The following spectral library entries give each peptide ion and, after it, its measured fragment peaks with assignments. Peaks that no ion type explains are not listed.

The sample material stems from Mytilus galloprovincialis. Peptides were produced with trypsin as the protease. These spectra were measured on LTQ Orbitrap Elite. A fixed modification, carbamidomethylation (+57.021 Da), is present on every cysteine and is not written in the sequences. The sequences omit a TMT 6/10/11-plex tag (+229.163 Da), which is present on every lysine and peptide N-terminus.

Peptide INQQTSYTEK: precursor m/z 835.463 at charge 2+
230.17   999 <whole tag>
315.26   211 <a1>
343.25   150 <b1>
376.28   182 <y1>
457.30   85 <b2>
557.36   87 <a3>
585.36   157 <b3>
606.36   93 <y3>
685.42   88 <a4>
713.41   63 <b4>
769.43   83 <y4>
814.46   130 <b5>
856.46   120 <y5>
873.50   78 <a6>
901.49   142 <b6>
957.50   149 <y6>
1085.56   75 <y7>
1165.60   78 <b8>
1213.62   76 <y8>
1327.66   73 <y9>
Est. probability: 0.99

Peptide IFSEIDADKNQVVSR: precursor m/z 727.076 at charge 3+
120.08   145 <F immonium>
175.12   189 <y1>
230.17   999 <whole tag>
245.13   89 <y2-17>
315.26   303 <a1>
343.25   211 <b1>
490.32   94 <b2>
530.32   80 <y7^2>
685.36   81 <y6-17>
702.39   104 <y6>
706.40   487 <b4>
934.51   483 <b6>
1120.57   137 <b8>
1245.71   123 <y9>
1360.72   146 <y10>
Est. probability: 0.99

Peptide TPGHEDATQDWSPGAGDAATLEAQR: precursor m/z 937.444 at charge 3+
110.07   58 <H immonium>
155.08   50 <PG internal>
159.09   66 <W immonium>
175.12   50 <y1>
226.12   41 <PGA internal>
230.17   50 <whole tag>
331.22   82 <b1>
374.22   60 <y3>
398.17   61 <PGAGD internal>
485.29   109 <b3>
594.36   41 <a4>
622.35   73 <b4>
717.39   100 <y6>
751.39   81 <b5>
788.43   100 <y7>
859.46   337 <y8>
866.42   154 <b6>
974.49   69 <y9>
1010.51   32 <a8>
1031.51   284 <y10>
1038.50   74 <b8>
1102.55   143 <y11>
1159.57   374 <y12>
1166.57   42 <b9>
1238.60   65 <y13-18>
1256.62   999 <y13>
1281.59   185 <b10>
1325.64   32 <y14-18>
1343.65   360 <y14>
1529.72   130 <y15>
1644.75   51 <y16>
Est. probability: 0.99